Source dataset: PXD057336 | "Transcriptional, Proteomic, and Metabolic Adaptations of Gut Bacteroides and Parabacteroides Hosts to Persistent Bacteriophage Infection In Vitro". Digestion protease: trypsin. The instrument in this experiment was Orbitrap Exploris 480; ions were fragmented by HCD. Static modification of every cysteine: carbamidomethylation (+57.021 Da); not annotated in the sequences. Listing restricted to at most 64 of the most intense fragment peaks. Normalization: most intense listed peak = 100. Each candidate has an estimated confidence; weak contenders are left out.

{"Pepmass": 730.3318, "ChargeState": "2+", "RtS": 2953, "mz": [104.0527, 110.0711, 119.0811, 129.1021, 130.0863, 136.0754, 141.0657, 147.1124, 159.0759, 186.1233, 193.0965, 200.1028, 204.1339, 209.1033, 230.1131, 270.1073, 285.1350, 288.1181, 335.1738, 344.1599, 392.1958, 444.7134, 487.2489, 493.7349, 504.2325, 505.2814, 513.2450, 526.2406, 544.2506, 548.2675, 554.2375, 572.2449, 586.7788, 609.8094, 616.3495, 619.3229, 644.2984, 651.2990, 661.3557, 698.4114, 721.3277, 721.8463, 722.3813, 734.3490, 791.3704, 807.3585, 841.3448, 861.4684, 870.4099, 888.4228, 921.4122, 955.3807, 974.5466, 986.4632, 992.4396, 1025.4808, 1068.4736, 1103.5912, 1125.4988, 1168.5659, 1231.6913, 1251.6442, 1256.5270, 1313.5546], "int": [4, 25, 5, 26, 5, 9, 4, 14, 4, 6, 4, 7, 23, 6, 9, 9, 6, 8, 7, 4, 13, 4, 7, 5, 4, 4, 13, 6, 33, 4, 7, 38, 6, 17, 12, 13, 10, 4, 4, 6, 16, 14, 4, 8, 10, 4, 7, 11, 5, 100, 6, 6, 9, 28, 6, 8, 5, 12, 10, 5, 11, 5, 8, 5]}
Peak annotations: 888.4228 (y9) | 572.2449 (b5) | 544.2506 (a5) | 129.1021 (y1-H2O) | 110.0711 (immonium H) | 204.1339 (y2) | 721.3277 (p-H2O++) | 147.1124 (y1) | 513.2450 (y10++) | 392.1958 (y4) | 619.3229 (y6) | 791.3704 (y8) | 1125.4988 (b11) | 270.1073 (b3-H2O) | 1025.4808 (y10) | 734.3490 (y7) | 288.1181 (b3) | 1256.5270 (b12) | 335.1738 (y3) | 554.2375 (b5-H2O) | 841.3448 (b8) | 586.7788 (y11++) | 285.1350 (int(FH)) | 186.1233 (y2-H2O) | 955.3807 (b9) | 1068.4736 (b10) | 130.0863 (y1-NH3) | 1313.5546 (b13) | 505.2814 (y5) | 104.0527 (immonium M) | 159.0759 (b2) | 444.7134 (y9++) | 651.2990 (y12++) | 141.0657 (b2-H2O)
Potential peptides:
1) GTEFHPGN(+0.98)NIGMGK - 99%
Modifications: deamidation on N8 | Molecular formula: C62H94N18O21S | Calculated mass: 1458.6562 Da | Precursor mass error: -4.9 ppm | Source protein: Large ribosomal subunit protein bL27 (rpmA, A0A3E4KZW0) | Protein's organism: Bacteroides intestinalis | Order taken from the database: G1-T2